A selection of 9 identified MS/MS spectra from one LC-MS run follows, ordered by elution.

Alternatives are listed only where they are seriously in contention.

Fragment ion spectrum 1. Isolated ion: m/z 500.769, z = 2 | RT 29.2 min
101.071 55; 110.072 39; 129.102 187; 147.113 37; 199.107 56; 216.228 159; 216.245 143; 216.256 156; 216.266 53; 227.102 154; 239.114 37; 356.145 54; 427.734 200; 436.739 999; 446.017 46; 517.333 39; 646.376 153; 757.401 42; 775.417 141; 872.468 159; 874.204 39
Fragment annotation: 147.113: y1, 517.333: y4, 646.376: y5, 775.417: y6, 872.468: y7, 436.739: y7^2, 129.102: y1-H2O, 757.401: y6-H2O, 427.734: y7-H2O^2, 101.071: a2, 199.107: internal-PE-CO, 227.102: internal-PE, 356.145: internal-PEE
Best match: GAPEELKEK
Reliability: secure
Bond coverage: 5 of 8; Measured neutral mass: 999.523 Da; Order not shown by the fragments: G1-A2, L6-E8

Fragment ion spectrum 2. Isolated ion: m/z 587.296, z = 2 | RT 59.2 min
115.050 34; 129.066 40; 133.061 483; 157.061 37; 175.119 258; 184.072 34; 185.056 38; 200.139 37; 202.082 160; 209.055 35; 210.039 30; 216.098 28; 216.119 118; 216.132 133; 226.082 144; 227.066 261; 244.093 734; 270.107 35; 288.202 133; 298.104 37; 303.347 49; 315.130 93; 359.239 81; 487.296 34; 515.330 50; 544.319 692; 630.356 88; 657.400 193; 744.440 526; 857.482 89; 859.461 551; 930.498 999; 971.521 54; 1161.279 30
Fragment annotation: 175.119: y1, 288.202: y2, 359.239: y3, 487.296: y4, 544.319: y5, 657.400: y6, 744.440: y7, 859.461: y8, 930.498: y9, 244.093: b2, 315.130: b3, 226.082: b2-H2O, 227.066: b2-NH3, 298.104: b3-NH3, 216.098: a2
Best match: DQADSLGQAIR
Reliability: secure
Bond coverage: 9 of 10; Measured neutral mass: 1172.577 Da; Order not shown by the fragments: D1-Q2

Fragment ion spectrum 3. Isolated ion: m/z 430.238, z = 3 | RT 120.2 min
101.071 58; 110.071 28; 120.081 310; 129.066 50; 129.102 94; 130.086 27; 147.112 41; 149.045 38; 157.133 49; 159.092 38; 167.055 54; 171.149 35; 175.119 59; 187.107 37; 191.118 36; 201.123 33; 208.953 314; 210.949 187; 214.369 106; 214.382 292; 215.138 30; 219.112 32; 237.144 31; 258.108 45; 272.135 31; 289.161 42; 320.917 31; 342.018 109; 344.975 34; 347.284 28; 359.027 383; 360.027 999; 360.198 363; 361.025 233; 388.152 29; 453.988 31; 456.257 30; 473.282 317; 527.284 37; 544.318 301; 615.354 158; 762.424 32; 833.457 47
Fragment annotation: 175.119: y1, 289.161: y2, 360.198: y3, 473.282: y4, 237.144: y4^2, 544.318: y5, 615.354: y6, 762.424: y7, 833.457: y8, 129.066: b2, 258.108: b3, 527.284: b6, 272.135: y2-NH3, 456.257: y4-NH3, 101.071: a2, 120.081: F immonium
Best match: GAEVVAFAAIANR
Reliability: secure
Bond coverage: 10 of 12; Measured neutral mass: 1287.692 Da; Order not shown by the fragments: G1-A2

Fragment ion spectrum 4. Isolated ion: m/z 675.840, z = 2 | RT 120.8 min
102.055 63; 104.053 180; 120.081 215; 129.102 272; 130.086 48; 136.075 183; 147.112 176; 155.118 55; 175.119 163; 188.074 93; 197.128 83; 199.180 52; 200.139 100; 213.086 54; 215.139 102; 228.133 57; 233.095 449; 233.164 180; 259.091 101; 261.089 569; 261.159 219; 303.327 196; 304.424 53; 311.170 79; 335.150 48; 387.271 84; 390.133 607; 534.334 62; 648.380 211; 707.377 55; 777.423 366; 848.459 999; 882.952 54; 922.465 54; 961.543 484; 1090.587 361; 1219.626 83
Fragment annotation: 175.119: y1, 387.271: y3, 534.334: y4, 648.380: y5, 777.423: y6, 848.459: y7, 961.543: y8, 1090.587: y9, 1219.626: y10, 261.089: b2, 390.133: b3, 233.095: a2, 233.164: internal-FI-CO, 259.091: internal-EE, 261.159: internal-FI, 102.055: E immonium, 104.053: M immonium, 120.081: F immonium
Best match: MEEIAENFIVR
Reliability: secure
Bond coverage: 9 of 10; Measured neutral mass: 1349.665 Da; Order not shown by the fragments: I9-V10

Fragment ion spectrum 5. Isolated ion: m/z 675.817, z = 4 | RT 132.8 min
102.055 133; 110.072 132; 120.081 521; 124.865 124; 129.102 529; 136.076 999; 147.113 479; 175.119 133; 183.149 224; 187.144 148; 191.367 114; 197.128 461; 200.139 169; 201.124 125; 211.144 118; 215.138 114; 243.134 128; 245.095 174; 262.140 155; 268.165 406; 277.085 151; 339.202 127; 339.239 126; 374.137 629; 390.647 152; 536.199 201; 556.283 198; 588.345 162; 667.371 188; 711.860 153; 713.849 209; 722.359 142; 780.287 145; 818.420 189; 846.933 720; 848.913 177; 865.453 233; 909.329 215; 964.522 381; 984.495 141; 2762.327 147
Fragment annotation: 147.113: y1, 588.345: y6, 865.453: y8, 964.522: y9, 818.420: y15^2, 846.933: y16^2, 722.359: y20^3, 536.199: b4, 780.287: b6, 909.329: b7, 129.102: y1-H2O, 268.165: internal-GPL, 339.202: internal-GPLA, 374.137: internal-EPM[+15.9949], 102.055: E immonium, 136.076: Y immonium
Best match: YNEEPM[+15.9949]EVGPLAC[+57.0215]MVVNYAAGNKK
Reliability: probable
Bond coverage: 9 of 23; Measured neutral mass: 2699.239 Da; Order not shown by the fragments: Y1-E4, P5-M6, P10-V15, N17-Y18, A19-K23

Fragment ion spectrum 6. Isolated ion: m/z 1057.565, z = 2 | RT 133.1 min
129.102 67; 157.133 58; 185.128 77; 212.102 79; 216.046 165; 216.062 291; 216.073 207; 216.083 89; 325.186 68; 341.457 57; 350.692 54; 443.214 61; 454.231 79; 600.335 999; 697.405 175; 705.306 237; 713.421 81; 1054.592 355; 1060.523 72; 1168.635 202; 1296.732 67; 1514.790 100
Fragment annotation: 600.335: y5, 713.421: y6, 1054.592: y9, 1168.635: y10, 1296.732: y11, 185.128: b2, 443.214: b4, 705.306: b6, 1060.523: b9, 1514.790: b13, 129.102: y1-H2O, 157.133: a2, 212.102: internal-NP, 325.186: internal-IPN, 454.231: internal-PNIE
Best match: LAEEFDIKNPMLIPNIEK
Reliability: probable
Bond coverage: 8 of 17; Measured neutral mass: 2113.115 Da; Order not shown by the fragments: L1-A2, F5-D6, P10-L12, P14-K18

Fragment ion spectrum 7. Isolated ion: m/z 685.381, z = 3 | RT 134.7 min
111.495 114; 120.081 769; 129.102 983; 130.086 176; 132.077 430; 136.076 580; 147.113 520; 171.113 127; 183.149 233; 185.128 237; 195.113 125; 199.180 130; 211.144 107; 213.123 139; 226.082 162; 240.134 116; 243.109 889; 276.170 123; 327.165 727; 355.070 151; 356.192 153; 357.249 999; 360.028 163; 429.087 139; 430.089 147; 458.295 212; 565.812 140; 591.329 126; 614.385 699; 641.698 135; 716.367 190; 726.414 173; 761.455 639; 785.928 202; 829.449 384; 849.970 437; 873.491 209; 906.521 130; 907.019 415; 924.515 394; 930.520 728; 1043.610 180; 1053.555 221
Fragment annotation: 147.113: y1, 357.249: y3, 458.295: y4, 614.385: y6, 761.455: y7, 924.515: y8, 1053.555: y9, 591.329: y10^2, 785.928: y13^2, 849.970: y14^2, 906.521: y15^2, 243.109: b2, 356.192: b3, 726.414: b6, 565.812: b9^2, 129.102: y1-H2O, 130.086: y1-NH3, 226.082: b2-NH3, 183.149: internal-PL-CO, 211.144: internal-PL, 276.170: internal-FK, 120.081: F immonium, 136.076: Y immonium
Best match: NQLKEIFKEYFGVTPLK
Reliability: secure
Bond coverage: 12 of 16; Measured neutral mass: 2053.121 Da; Order not shown by the fragments: N1-Q2, E5-I6, G12-V13, P15-L16

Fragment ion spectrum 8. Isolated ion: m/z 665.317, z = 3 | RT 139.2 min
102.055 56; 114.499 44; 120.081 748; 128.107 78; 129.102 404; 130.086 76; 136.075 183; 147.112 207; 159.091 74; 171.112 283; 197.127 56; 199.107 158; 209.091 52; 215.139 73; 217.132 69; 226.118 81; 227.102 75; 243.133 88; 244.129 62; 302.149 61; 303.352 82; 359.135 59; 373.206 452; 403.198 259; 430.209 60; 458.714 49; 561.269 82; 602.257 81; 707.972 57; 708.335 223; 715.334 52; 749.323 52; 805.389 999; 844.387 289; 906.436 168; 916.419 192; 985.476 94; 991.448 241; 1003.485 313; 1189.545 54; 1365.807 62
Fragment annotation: 147.112: y1, 373.206: y3, 561.269: y5, 708.335: y6, 805.389: y7, 403.198: y7^2, 906.436: y8, 1003.485: y9, 244.129: b2, 430.209: b3, 602.257: b5, 715.334: b6, 844.387: b7, 991.448: b8, 1189.545: b10, 129.102: y1-H2O, 130.086: y1-NH3, 985.476: y9-H2O, 226.118: b2-H2O, 227.102: b2-NH3, 171.112: internal-PT-CO, 199.107: internal-PT, 215.139: internal-IE-CO, 243.133: internal-IE, 302.149: internal-PFG, 359.135: internal-WGD, 102.055: E immonium, 120.081: F immonium, 159.091: W immonium
Best match: DKWGDIEFPTPFGMPEK
Reliability: secure
Bond coverage: 12 of 16; Measured neutral mass: 1992.929 Da; Order not shown by the fragments: D1-K2, G4-D5, G13-M14, P15-E16

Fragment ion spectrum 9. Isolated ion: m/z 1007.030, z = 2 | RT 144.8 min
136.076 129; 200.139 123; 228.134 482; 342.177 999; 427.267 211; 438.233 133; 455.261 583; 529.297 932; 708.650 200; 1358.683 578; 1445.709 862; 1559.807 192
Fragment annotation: 529.297: y5, 1358.683: y12, 1445.709: y13, 228.134: b2, 342.177: b3, 455.261: b4, 438.233: b4-NH3, 200.139: a2, 427.267: a4
Best match: INNLISPIFDIEDPVEGK
Reliability: probable
Bond coverage: 6 of 17; Measured neutral mass: 2012.045 Da; Order not shown by the fragments: I1-N2, P7-D13, P14-K18

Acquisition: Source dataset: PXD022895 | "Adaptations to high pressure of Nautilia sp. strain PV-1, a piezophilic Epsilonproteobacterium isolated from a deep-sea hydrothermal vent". Species: Nautilia sp. PV-1. The study examines how hydrostatic pressure affects protein expression in a piezophilic, thermophilic, chemolithoautotrophic deep-sea vent bacterium. Cells were grown in a high-pressure continuous culture at high pressure (20 MPa) and low pressure, and in low-pressure batch culture, and compared by label-free spectral-counting proteomics with two biological and two technical replicates. Sample details: strain: PV-1; material: cells; genome: NZ_CP026530. Enzyme: trypsin. The experiment used Q Exactive HF as its mass spectrometer.